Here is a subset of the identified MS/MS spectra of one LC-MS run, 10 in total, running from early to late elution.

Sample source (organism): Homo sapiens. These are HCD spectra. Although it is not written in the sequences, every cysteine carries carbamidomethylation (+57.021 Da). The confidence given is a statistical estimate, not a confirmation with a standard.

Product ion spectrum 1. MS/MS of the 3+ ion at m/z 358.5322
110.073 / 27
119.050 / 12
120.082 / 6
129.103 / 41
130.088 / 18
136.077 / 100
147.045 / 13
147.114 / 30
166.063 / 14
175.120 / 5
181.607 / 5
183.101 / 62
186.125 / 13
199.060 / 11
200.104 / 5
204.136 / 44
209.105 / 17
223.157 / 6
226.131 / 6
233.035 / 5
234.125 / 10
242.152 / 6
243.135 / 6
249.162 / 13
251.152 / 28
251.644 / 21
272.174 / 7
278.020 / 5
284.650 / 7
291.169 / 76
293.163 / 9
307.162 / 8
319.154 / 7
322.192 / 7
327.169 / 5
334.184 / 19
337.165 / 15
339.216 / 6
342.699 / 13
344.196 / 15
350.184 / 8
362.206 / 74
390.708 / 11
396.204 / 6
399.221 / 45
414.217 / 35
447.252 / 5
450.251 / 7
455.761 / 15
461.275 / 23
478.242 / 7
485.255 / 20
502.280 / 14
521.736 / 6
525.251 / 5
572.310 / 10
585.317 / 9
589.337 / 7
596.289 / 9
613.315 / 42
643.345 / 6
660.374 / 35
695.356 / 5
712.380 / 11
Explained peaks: y1 = 147.114, y2 = 204.136, y3 = 291.169, y4 = 362.206, y4^2 = 181.607, y5 = 461.275, y6 = 589.337, y7 = 660.374, y8^2 = 399.221, y9^2 = 455.761, b3 = 414.217, b4 = 485.255, b4^2 = 243.135, b5 = 613.315, b5^2 = 307.162, b6 = 712.380, y1-18 = 129.103, y1-17 = 130.088, y2-18 = 186.125, y4-18 = 344.196, y6-17 = 572.310, y7-17 = 643.345, y8-17^2 = 390.708, y9-17^2 = 447.252, b3-18 = 396.204, b4-18^2 = 234.125, b5-17 = 596.289, b6-17 = 695.356, a2 = 249.162, a5 = 585.317, int(AQ) = 200.104, int(HA) = 209.105, int(IH-28) = 223.157, int(IH) = 251.152, int(IHA) = 322.192, int(HAQ) = 337.165, int(IHAQ) = 450.251, imm(H) = 110.073, imm(Y) = 136.077
First choice: YIHAQVASGK, firm

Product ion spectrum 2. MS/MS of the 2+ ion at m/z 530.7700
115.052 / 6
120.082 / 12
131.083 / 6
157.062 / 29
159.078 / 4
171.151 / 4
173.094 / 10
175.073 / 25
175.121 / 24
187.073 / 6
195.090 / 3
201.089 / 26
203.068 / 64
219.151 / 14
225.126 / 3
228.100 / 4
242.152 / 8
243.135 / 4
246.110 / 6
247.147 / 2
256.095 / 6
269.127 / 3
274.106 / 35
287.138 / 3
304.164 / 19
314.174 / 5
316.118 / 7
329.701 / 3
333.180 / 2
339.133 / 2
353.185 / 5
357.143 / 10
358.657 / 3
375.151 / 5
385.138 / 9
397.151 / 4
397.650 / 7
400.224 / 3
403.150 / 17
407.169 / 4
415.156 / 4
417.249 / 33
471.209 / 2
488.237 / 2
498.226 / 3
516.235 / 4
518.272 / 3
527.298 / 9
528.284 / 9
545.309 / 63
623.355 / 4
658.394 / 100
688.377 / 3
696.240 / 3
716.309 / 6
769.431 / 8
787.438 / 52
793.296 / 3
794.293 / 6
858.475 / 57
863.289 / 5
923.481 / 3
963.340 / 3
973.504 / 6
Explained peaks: y1 = 175.121, y2 = 304.164, y3 = 417.249, y4 = 545.309, y5 = 658.394, y5^2 = 329.701, y6 = 787.438, y7 = 858.475, y8 = 973.504, b2 = 203.068, b3 = 274.106, b4 = 403.150, b5 = 516.235, y2-17 = 287.138, y3-17 = 400.224, y4-18 = 527.298, y4-17 = 528.284, y6-18 = 769.431, b3-18 = 256.095, b4-18 = 385.138, b5-18 = 498.226, a2 = 175.073, a3 = 246.110, a5 = 488.237, int(DA-28) = 159.078, int(AE-28) = 173.094, int(DA) = 187.073, int(AE) = 201.089, int(EL-18) = 225.126, int(LQ) = 242.152, int(EL) = 243.135, int(AEL) = 314.174, int(DAE) = 316.118
First choice: SDAELQIER, firm
Protein match: Peptidyl-prolyl cis-trans isomerase FKBP9 (FKBP9, O95302)

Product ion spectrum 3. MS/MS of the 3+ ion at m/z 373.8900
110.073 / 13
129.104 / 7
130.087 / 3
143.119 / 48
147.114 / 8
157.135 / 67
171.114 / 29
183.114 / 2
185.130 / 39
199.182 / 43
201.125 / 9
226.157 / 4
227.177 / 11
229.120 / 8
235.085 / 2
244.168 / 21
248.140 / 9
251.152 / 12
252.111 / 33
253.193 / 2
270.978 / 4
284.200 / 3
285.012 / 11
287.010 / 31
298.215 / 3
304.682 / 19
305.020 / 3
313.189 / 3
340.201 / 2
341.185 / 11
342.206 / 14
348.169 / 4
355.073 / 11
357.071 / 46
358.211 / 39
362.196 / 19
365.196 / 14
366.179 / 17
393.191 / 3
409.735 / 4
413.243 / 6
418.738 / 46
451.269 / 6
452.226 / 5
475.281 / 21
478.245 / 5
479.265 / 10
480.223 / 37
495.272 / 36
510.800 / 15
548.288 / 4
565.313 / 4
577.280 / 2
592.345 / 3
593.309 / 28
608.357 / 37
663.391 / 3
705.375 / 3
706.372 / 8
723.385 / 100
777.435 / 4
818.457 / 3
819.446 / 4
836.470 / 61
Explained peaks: y1 = 147.114, y2 = 244.168, y3 = 358.211, y4 = 495.272, y4^2 = 248.140, y5 = 608.357, y5^2 = 304.682, y6 = 723.385, y6^2 = 362.196, y7 = 836.470, y7^2 = 418.738, y8^2 = 475.281, y9^2 = 510.800, b2 = 171.114, b3 = 284.200, y1-18 = 129.104, y1-17 = 130.087, y2-18 = 226.157, y3-18 = 340.201, y3-17 = 341.185, y4-17 = 478.245, y6-18 = 705.375, y7-18 = 818.457, y7-17 = 819.446, y7-18^2 = 409.735, a2 = 143.119, int(AL-28) = 157.135, int(AL) = 185.130, int(LL-28) = 199.182, int(LD-28) = 201.125, int(LL) = 227.177, int(LD) = 229.120, int(LH) = 251.152, int(HN) = 252.111, int(ALL) = 298.215, int(LLD) = 342.206, int(LHN) = 365.196, int(DLH) = 366.179, int(ALLD) = 413.243, int(LDLH) = 479.265, int(DLHN) = 480.223, imm(H) = 110.073
First choice: VALLDLHNPK, good
Protein match: Peptidyl-prolyl cis-trans isomerase FKBP9 (FKBP9, O95302)

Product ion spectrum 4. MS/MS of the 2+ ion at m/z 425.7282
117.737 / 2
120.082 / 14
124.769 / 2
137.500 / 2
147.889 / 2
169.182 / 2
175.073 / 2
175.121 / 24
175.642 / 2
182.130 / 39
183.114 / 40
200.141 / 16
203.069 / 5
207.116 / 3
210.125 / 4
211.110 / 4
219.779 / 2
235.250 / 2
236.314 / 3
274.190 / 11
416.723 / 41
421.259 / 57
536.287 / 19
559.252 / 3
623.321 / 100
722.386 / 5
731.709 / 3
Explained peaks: y1 = 175.121, y2 = 274.190, y3 = 421.259, y4 = 536.287, y5 = 623.321, y6 = 722.386, b2-18 = 210.125, b2-17 = 211.110, b5-18 = 559.252, a2 = 200.141, prec-18^2 = 416.723, int(SD-28) = 175.073, int(SD) = 203.069, imm(F) = 120.082
First choice: QVSDFVR, firm
Protein match: Peptidyl-prolyl cis-trans isomerase FKBP9 (FKBP9, O95302)

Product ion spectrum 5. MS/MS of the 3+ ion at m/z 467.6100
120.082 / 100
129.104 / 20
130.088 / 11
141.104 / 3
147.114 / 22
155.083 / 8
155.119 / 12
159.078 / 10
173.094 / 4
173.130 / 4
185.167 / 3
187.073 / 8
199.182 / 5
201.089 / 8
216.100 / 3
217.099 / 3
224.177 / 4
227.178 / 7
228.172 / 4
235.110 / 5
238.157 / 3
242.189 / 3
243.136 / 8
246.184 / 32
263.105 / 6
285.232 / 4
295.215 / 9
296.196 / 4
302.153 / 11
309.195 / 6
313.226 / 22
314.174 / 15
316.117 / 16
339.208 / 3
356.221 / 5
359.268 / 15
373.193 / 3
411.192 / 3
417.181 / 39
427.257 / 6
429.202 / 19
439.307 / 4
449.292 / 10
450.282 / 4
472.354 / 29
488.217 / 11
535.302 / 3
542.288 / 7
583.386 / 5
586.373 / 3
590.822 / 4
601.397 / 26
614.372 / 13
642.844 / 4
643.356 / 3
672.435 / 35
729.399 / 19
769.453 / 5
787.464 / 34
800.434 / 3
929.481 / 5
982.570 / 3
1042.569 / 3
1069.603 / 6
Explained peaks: y1 = 147.114, y2 = 246.184, y3 = 359.268, y4 = 472.354, y5 = 601.397, y6 = 672.435, y7 = 787.464, b2 = 242.189, b3 = 313.226, b6 = 614.372, b7 = 729.399, b8 = 800.434, b9 = 929.481, b10 = 1042.569, y1-18 = 129.104, y1-17 = 130.088, y2-18 = 228.172, y5-18 = 583.386, y7-18 = 769.453, b2-18 = 224.177, b3-18 = 295.215, b3-17 = 296.196, b5-18 = 449.292, a3 = 285.232, a6 = 586.373, int(PG) = 155.083, int(DA-28) = 159.078, int(AE-28) = 173.094, int(DA) = 187.073, int(LI-28) = 199.182, int(AE) = 201.089, int(LI) = 227.178, int(FD-28) = 235.110, int(EL) = 243.136, int(FD) = 263.105, int(PGF) = 302.153, int(AEL) = 314.174, int(DAE) = 316.117, int(LAPG) = 339.208, int(ELI) = 356.221, int(APGF) = 373.193, int(PGFD) = 417.181, int(AELI) = 427.257, int(DAEL) = 429.202, int(PGFDA) = 488.217, imm(F) = 120.082
First choice: KLAPGFDAELIVK, good

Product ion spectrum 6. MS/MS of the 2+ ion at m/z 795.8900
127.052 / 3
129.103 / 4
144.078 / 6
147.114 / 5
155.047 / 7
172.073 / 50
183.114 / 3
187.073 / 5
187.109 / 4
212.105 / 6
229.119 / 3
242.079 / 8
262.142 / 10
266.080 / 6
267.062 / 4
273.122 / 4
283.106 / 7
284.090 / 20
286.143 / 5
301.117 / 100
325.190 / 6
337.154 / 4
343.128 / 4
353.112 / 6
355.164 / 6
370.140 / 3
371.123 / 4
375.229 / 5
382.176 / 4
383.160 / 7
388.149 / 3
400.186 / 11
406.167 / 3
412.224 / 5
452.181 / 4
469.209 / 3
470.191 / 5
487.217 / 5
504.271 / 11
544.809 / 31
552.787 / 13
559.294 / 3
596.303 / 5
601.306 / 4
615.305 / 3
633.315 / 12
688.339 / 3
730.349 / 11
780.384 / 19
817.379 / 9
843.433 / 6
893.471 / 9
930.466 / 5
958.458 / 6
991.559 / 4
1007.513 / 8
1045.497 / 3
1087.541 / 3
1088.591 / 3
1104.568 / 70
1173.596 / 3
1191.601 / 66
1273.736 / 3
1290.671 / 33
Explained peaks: y1 = 147.114, y2 = 262.142, y3 = 375.229, y4 = 504.271, y5 = 633.315, y6 = 780.384, y7 = 893.471, y8 = 1007.513, y9 = 1104.568, y9^2 = 552.787, y10 = 1191.601, y10^2 = 596.303, y11 = 1290.671, b2 = 172.073, b3 = 301.117, b4 = 400.186, b5 = 487.217, y1-18 = 129.103, y5-18 = 615.305, y9-17 = 1087.541, y10-18 = 1173.596, b2-17 = 155.047, b3-18 = 283.106, b3-17 = 284.090, b4-18 = 382.176, b4-17 = 383.160, b5-18 = 469.209, b5-17 = 470.191, a2 = 144.078, a3 = 273.122, int(GE) = 187.073, int(VS) = 187.109, int(PN) = 212.105, int(EV) = 229.119, int(GEV) = 286.143, int(PNL) = 325.190, int(FEE) = 406.167, int(SPNL) = 412.224, int(PNLFE) = 601.306, int(PNLFEE) = 730.349
First choice: NGEVSPNLFEEIDK, firm

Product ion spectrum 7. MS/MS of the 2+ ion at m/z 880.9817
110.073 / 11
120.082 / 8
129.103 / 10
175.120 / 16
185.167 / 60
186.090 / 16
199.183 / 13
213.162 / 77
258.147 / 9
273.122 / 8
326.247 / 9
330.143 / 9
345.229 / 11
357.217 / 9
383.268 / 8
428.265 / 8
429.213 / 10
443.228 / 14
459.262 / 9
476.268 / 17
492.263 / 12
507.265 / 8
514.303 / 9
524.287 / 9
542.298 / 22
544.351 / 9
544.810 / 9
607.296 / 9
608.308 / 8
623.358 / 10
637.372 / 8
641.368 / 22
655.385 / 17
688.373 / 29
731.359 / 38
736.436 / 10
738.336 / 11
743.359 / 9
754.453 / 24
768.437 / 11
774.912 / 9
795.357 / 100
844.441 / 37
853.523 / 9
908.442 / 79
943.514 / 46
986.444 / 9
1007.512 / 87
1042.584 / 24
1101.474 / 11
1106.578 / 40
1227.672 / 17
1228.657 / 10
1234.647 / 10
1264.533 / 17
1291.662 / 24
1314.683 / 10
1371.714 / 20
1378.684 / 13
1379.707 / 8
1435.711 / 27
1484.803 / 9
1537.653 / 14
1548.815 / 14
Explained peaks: y1 = 175.120, y3 = 345.229, y4 = 492.263, y5 = 607.296, y6 = 738.336, y7 = 795.357, y8 = 908.442, y9 = 1007.512, y10 = 1106.578, y11 = 1234.647, y12 = 1291.662, y13 = 1378.684, y14 = 1435.711, y15 = 1548.815, y15^2 = 774.912, b2 = 213.162, b3 = 326.247, b4 = 383.268, b7 = 655.385, b8 = 754.453, b9 = 853.523, y4-64 = 428.265, y7-64 = 731.359, y8-64 = 844.441, y9-64 = 943.514, y10-64 = 1042.584, y14-64 = 1371.714, y15-64 = 1484.803, b7-18 = 637.372, b8-18 = 736.436, a2 = 185.167, int(GQ) = 186.090, int(LGS) = 258.147, int(SGQ) = 273.122, int(GSGQ) = 330.143, int(VLGS) = 357.217
First choice: IVLGSGQVVLGMDM[Oxidation]GLR, good; or IVLGSGQVVLGM[Oxidation]DMGLR, speculative
Same sequence; the site is what is uncertain.
Protein match: Peptidyl-prolyl cis-trans isomerase FKBP9 (FKBP9, O95302)

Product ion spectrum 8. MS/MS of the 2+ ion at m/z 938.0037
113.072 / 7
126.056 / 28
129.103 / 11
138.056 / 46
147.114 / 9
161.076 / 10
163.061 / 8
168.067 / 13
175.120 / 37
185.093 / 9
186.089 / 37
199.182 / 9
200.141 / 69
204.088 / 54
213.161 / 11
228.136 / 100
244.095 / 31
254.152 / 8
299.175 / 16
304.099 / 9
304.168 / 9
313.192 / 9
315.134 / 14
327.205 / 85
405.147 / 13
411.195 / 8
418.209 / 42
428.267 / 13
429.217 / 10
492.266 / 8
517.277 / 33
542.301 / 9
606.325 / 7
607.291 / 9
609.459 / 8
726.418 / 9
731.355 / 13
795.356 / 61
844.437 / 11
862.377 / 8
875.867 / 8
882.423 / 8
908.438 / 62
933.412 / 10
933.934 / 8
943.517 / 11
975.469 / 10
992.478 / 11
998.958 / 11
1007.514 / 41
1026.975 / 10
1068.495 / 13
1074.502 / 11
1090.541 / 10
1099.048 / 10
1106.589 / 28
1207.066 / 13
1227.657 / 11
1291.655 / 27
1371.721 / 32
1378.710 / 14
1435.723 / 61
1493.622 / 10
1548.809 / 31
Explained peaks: y1 = 175.120, y4 = 492.266, y5 = 607.291, y7 = 795.356, y8 = 908.438, y9 = 1007.514, y10 = 1106.589, y12 = 1291.655, y13 = 1378.710, y14 = 1435.723, y15 = 1548.809, b2 = 228.136, b3 = 327.205, y4-64 = 428.267, y7-64 = 731.355, y8-64 = 844.437, y9-64 = 943.517, y12-64 = 1227.657, y14-64 = 1371.721, a2 = 200.141, int(GQ) = 186.089, int(IV) = 213.161, int(GMD) = 304.099
First choice: NIVLGSGQVVLGMDM[Oxidation]GLR, firm
Protein match: Peptidyl-prolyl cis-trans isomerase FKBP9 (FKBP9, O95302)

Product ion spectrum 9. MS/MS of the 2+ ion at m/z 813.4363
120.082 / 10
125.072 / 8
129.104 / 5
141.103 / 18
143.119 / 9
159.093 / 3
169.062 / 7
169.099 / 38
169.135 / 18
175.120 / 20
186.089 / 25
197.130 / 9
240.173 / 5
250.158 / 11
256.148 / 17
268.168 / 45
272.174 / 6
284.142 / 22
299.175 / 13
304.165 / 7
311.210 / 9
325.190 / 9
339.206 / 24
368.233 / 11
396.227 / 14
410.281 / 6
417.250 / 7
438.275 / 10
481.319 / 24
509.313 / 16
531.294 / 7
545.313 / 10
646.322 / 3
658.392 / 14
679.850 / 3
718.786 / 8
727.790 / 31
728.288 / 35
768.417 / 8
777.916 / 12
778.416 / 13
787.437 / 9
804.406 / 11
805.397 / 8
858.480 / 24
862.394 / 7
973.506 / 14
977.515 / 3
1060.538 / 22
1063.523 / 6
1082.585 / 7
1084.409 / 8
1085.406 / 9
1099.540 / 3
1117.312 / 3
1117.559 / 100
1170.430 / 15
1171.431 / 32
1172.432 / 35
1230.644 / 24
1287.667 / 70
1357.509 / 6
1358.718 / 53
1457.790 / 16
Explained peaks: y1 = 175.120, y2 = 304.165, y3 = 417.250, y4 = 545.313, y5 = 658.392, y6 = 787.437, y7 = 858.480, y8 = 973.506, y9 = 1060.538, y10 = 1117.559, y11 = 1230.644, y12 = 1287.667, y13^2 = 679.850, y15^2 = 777.916, b2 = 169.099, b3 = 268.168, b4 = 339.206, b5 = 396.227, b6 = 509.313, y10-18 = 1099.540, b3-18 = 250.158, a2 = 141.103, a3 = 240.173, a4 = 311.210, a5 = 368.233, a6 = 481.319, int(PV-28) = 169.135, int(PV) = 197.130, int(AGLG) = 299.175, int(PVAG) = 325.190, int(PVAGL) = 438.275, y15^2 iso1 = 778.416
First choice: APVAGLGSDAELQIER, firm
Protein match: Peptidyl-prolyl cis-trans isomerase FKBP9 (FKBP9, O95302)

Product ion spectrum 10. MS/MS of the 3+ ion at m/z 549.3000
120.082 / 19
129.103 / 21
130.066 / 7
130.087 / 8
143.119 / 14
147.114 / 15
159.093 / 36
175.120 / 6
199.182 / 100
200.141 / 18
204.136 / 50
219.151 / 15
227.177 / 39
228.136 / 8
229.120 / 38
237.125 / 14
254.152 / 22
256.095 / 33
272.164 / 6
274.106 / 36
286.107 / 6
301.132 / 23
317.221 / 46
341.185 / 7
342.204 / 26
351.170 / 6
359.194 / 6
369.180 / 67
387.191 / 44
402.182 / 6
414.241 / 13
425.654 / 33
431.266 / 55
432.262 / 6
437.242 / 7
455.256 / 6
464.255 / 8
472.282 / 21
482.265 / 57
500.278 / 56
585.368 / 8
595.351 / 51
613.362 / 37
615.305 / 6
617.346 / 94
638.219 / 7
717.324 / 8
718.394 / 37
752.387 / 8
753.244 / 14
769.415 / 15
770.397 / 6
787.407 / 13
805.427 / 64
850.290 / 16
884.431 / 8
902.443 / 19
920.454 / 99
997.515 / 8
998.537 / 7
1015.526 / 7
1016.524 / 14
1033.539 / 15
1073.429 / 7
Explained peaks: y1 = 147.114, y2 = 204.136, y3 = 317.221, y4 = 431.266, y5 = 617.346, y6 = 718.394, y7 = 805.427, y8 = 920.454, y9 = 1033.539, b2 = 227.177, b3 = 342.204, b5 = 500.278, b6 = 613.362, y1-18 = 129.103, y1-17 = 130.087, y4-17 = 414.241, y8-18 = 902.443, y9-18 = 1015.526, b5-18 = 482.265, b6-18 = 595.351, a2 = 199.182, a5 = 472.282, a6 = 585.368, int(NL-28) = 200.141, int(NL) = 228.136, int(LD) = 229.120, int(GTL-18) = 254.152, int(DGT-18) = 256.095, int(GTL) = 272.164, int(DGT) = 274.106, int(WN) = 301.132, int(LDGT) = 387.191, int(TWN) = 402.182, imm(W) = 159.093
First choice: LLDGTLLDSTWNLGK, good
Protein match: Peptidyl-prolyl cis-trans isomerase FKBP9 (FKBP9, O95302)